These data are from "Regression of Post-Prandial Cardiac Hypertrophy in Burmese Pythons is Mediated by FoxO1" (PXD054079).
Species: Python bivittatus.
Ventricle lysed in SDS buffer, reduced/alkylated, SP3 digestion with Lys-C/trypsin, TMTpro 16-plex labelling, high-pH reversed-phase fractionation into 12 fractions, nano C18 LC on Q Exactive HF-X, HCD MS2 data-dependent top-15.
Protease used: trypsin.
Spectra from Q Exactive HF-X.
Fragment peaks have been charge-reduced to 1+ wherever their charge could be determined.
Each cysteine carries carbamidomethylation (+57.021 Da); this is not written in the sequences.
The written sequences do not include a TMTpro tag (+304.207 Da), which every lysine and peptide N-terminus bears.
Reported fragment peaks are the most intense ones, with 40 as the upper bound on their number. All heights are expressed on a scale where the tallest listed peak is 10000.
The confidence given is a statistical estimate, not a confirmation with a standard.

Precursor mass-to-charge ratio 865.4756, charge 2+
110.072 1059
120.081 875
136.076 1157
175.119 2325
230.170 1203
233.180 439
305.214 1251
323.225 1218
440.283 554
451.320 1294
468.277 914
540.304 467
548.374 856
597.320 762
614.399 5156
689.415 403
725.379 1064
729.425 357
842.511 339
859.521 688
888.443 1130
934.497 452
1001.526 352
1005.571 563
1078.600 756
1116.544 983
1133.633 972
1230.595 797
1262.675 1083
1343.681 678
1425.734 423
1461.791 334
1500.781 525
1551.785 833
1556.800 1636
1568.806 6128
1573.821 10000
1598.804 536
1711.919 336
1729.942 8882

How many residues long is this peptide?
Its length is 11 residues.

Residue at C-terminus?
Arginine (R)

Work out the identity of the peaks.
imm. Y (136.076); y1 (175.119); cleaved tag (305.214); a1 (440.283); b1 (468.277); b2 (597.320); y5 (614.399); b3 (725.379); y6 (729.425); y7 (842.511); b4 (888.443); b5 (1001.526); y8 (1005.571); b6 (1116.544); y9 (1133.633); b7 (1230.595); y10 (1262.675); b8 (1343.681); parent (1729.942)

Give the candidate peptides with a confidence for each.
YEQYLDNLLVR, 99%

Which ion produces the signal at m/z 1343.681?
m/z: 1343.681 | Ion: b8 | Description: the first 8 residues (YEQYLDNL), charge 1+

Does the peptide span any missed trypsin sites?
It has none.